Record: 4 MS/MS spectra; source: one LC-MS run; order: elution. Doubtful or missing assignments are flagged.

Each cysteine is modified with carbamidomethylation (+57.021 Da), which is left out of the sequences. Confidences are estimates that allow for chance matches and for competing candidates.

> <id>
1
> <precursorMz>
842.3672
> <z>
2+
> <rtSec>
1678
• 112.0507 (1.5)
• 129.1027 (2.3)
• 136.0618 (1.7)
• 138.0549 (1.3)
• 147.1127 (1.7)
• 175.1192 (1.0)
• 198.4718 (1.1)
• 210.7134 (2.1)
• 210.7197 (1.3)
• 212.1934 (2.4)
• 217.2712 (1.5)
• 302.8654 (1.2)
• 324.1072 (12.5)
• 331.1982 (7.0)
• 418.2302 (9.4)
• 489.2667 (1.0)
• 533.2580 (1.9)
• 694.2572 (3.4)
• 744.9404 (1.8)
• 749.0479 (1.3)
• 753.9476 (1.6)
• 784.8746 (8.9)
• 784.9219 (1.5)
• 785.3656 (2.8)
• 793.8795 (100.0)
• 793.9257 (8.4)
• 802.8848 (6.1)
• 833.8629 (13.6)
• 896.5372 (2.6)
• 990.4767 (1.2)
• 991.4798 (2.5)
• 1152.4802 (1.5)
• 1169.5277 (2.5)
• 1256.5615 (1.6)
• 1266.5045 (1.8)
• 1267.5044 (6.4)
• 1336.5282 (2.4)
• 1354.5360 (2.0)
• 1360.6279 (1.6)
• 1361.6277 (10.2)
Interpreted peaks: 324.1072 is b_2, 418.2302 is y_4, 331.1982 is y_3, 694.2572 is b_6, 129.1027 is y_1-H2O, 533.2580 is y_5, 1266.5045 is b_11, 147.1127 is y_1, 1360.6279 is y_13, 990.4767 is y_9
Peptide candidates: {"RS(ph)PSADQSLEDSPSK": "90%"}
Calculated mass: 1682.7149 Da
Mass error: +3.0 ppm
Protein match: Potassium voltage-gated channel subfamily KQT member 2 (KCNQ2, O43526)
Order not fixed by the main ion series: R1-S2, P3-D6, Q7-E10, P13-S14

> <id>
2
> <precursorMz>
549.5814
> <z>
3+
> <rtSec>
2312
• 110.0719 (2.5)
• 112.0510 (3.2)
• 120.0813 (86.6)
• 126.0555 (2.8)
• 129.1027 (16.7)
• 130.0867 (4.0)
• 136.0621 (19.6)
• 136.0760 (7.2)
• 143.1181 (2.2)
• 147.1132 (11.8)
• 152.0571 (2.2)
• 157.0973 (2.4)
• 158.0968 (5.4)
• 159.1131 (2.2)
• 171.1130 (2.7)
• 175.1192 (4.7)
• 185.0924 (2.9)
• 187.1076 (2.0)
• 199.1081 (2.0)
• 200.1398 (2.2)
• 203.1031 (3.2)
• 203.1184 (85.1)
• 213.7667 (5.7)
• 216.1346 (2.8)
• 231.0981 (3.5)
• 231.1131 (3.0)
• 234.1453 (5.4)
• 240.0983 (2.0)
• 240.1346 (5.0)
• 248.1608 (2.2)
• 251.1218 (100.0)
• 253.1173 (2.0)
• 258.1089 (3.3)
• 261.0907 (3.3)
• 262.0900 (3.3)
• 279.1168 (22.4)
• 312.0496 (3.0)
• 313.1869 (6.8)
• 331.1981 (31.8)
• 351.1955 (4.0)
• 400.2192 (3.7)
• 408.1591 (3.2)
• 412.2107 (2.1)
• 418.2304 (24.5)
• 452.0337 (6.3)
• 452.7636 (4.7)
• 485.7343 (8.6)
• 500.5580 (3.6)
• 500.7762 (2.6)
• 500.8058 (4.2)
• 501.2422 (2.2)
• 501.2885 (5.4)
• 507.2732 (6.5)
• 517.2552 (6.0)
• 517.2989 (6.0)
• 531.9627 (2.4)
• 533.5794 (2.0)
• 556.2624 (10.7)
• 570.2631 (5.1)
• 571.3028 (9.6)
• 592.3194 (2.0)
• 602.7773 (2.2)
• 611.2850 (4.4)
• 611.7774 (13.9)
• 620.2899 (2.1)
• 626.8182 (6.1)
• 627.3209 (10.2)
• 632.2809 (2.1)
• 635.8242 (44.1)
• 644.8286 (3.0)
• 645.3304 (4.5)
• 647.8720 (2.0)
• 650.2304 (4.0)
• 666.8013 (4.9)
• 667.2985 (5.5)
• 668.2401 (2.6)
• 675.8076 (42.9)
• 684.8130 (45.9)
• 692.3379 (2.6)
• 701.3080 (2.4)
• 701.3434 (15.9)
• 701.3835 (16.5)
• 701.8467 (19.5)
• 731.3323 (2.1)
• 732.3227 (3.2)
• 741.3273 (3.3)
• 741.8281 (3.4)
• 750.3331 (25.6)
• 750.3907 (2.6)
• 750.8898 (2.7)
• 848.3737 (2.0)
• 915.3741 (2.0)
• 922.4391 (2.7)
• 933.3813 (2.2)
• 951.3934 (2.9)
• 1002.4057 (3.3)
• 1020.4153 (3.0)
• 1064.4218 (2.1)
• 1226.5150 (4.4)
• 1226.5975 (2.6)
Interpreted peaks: 251.1218 is a_2, 120.0813 is imm F, 684.8130 is y_12^2, 635.8242 is y_12-H3PO4^2, 675.8076 is y_12-H2O^2, 331.1981 is y_3, 750.3331 is y_13^2, 418.2304 is y_4, 279.1168 is b_2, 701.8467 is y_13-H3PO4^2 isotope, 129.1027 is y_1-H2O, 701.3835 is y_7, 701.3434 is y_13-H3PO4^2, 611.7774 is y_11-NH3^2, 147.1132 is y_1, 556.2624 is y_10^2, 571.3028 is y_11-H3PO4^2, 313.1869 is y_3-H2O, 507.2732 is y_10-H3PO4^2, 517.2989 is y_5, 234.1453 is y_2, 611.2850 is y_11-H2O^2, 351.1955 is y_7^2, 130.0867 is y_1-NH3, 400.2192 is y_4-H2O, 500.5580 is y_13^3, 741.8281 is y_13-H2O^2 isotope, 261.0907 is internal-ME, 258.1089 is internal-EQ, 741.3273 is y_13-H2O^2, 408.1591 is b_3, 185.0924 is internal-PS, 216.1346 is y_2-H2O, 157.0973 is y_3-H2O^2, 159.1131 is internal-SV-CO, 501.2422 is internal-EQSR, 620.2899 is y_11^2, 240.0983 is internal-EQ-H2O, 187.1076 is internal-SV, 848.3737 is b_7-H3PO4
Peptide candidates: {"FMEQSRS(ph)PSVSPSK": "60%", "FMEQS(ph)RSPSVSPSK": "40%"}
The doubt is over which residue is modified.
Protein match: Syndetin (VPS50, Q96JG6)

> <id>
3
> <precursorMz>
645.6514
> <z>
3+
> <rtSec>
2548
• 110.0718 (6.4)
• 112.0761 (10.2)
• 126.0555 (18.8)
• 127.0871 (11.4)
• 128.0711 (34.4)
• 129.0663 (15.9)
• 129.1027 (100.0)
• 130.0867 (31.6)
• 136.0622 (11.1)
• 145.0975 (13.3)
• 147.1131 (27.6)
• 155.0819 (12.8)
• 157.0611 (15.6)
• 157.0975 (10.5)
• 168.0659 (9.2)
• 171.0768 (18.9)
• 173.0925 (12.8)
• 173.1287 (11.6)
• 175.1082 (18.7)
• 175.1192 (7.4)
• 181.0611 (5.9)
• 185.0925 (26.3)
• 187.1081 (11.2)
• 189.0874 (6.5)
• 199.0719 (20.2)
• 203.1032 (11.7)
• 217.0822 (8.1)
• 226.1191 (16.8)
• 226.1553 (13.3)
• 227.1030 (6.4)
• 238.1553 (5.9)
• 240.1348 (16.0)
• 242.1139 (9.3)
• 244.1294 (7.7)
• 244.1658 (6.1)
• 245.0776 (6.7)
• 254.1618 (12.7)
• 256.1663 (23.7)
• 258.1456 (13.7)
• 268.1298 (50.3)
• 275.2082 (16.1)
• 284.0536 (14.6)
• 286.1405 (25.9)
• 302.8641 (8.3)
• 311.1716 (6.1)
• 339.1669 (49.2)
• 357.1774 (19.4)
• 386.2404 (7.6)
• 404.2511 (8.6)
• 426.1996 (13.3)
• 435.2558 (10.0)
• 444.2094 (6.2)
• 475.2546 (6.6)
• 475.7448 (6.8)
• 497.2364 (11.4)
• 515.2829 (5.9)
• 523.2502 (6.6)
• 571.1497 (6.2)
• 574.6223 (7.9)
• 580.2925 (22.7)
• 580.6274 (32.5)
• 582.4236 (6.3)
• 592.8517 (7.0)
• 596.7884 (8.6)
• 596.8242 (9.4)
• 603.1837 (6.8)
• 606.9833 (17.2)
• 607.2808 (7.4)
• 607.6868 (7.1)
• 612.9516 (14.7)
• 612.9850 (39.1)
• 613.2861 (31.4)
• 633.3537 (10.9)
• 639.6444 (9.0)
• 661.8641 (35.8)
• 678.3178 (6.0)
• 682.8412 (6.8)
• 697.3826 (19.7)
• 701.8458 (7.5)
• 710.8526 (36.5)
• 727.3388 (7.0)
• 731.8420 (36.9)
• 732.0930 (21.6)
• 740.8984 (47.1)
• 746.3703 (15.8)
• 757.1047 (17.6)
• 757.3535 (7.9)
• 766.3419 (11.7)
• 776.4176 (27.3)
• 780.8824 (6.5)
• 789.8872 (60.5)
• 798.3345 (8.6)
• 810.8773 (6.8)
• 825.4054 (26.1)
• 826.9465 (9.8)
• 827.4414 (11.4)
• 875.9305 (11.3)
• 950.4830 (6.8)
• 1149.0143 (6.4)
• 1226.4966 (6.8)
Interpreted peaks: 129.1027 is y_1-H2O, 789.8872 is y_16^2, 268.1298 is b_3-H2O, 339.1669 is b_4-H2O, 740.8984 is y_16-H3PO4^2, 710.8526 is y_14^2, 661.8641 is y_14-H3PO4^2, 130.0867 is y_1-NH3, 147.1131 is y_1, 776.4176 is y_17-H3PO4^2, 185.0925 is b_2, 825.4054 is y_17^2, 286.1405 is b_3, 697.3826 is y_15-H3PO4^2, 357.1774 is b_4, 226.1191 is internal-ATA-H2O, 129.0663 is internal-AG, 746.3703 is y_15^2, 258.1456 is a_3, 226.1553 is y_2-H2O, 145.0975 is internal-AT-CO, 426.1996 is b_5-H2O, 173.0925 is internal-AT, 155.0819 is internal-AT-H2O, 254.1618 is internal-PR, 827.4414 is y_18-H3PO4^2 isotope, 497.2364 is b_6-H2O, 875.9305 is y_18^2, 633.3537 is y_13-H3PO4^2, 157.0975 is a_2, 826.9465 is y_18-H3PO4^2, 639.6444 is precursor-H2O^3, 757.3535 is b_10, 244.1294 is internal-ATA, 701.8458 is y_14-H2O^2, 475.7448 is y_8^2, 950.4830 is y_8, 780.8824 is y_16-H2O^2, 444.2094 is b_5, 244.1658 is y_2
Peptide candidates: {"(ac)-AATASAGAGGIDGKPRTS(ph)PK": "85%", "(ac)-AATASAGAGGIDGKPRT(ph)SPK": "15%"}
The doubt is over which residue is modified.
Calculated mass: 1933.9259 Da
Mass error: +3.4 ppm
Protein match: Mitochondrial 2-oxoglutarate/malate carrier protein (SLC25A11, Q02978)
Order not fixed by the main ion series: A1-A2, G7-G10, I11-D12, G13-S18

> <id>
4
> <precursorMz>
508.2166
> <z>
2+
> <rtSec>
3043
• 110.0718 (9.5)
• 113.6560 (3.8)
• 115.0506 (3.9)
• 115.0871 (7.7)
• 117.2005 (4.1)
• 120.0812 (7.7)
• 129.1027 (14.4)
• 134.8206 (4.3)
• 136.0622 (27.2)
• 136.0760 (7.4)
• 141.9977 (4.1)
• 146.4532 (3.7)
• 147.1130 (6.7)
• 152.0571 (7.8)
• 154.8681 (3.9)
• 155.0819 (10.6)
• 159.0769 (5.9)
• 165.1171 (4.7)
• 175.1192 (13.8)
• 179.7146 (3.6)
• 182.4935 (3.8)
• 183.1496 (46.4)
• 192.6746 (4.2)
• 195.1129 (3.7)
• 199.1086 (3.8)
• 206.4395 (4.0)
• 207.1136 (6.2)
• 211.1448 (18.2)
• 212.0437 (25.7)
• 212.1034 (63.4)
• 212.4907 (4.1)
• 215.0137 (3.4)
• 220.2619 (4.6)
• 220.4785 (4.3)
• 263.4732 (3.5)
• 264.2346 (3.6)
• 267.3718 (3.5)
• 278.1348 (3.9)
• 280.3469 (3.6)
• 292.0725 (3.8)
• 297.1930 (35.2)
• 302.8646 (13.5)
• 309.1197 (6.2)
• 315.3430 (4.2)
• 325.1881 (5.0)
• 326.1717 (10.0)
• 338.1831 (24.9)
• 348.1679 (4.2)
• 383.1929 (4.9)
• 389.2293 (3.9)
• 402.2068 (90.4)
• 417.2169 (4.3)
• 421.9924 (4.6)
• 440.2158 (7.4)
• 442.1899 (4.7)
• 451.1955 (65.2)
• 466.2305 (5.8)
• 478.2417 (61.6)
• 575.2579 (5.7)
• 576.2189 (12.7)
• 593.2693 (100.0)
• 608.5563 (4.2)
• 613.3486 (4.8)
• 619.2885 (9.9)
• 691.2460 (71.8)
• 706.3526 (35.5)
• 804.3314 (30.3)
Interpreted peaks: 593.2693 is y_5-H3PO4, 402.2068 is y_7-H3PO4^2, 691.2460 is y_5, 451.1955 is y_7^2, 212.1034 is b_3, 478.2417 is y_4-H3PO4, 183.1496 is internal-PL-CO, 706.3526 is y_6-H3PO4, 297.1930 is a_4, 804.3314 is y_6, 338.1831 is y_2, 211.1448 is internal-PL, 175.1192 is y_1, 576.2189 is y_4, 155.0819 is internal-GP, 326.1717 is internal-PLD, 136.0760 is imm Y, 440.2158 is b_5, 325.1881 is b_4, 383.1929 is internal-GPLD, 442.1899 is y_7-H2O^2, 115.0506 is b_2
Peptide candidates: {"GGPLDGT(ph)YR": "99%"}
Calculated mass: 1014.4172 Da
Mass error: +1.4 ppm
Protein match: Carbonic anhydrase 2 (CA2, P00918)
Order not fixed by the main ion series: G6-T7

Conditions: Origin (species): Homo sapiens. Sample conditions: material: brain tissue, entorhinal cortex; clinical group: Alzheimer's disease (Braak stage III-IV); extract: Fe(III)-IMAC phosphopeptide enrichment. Enzymatic digestion was performed using trypsin. The instrument was Q Exactive HF, and the fragmentation method was HCD.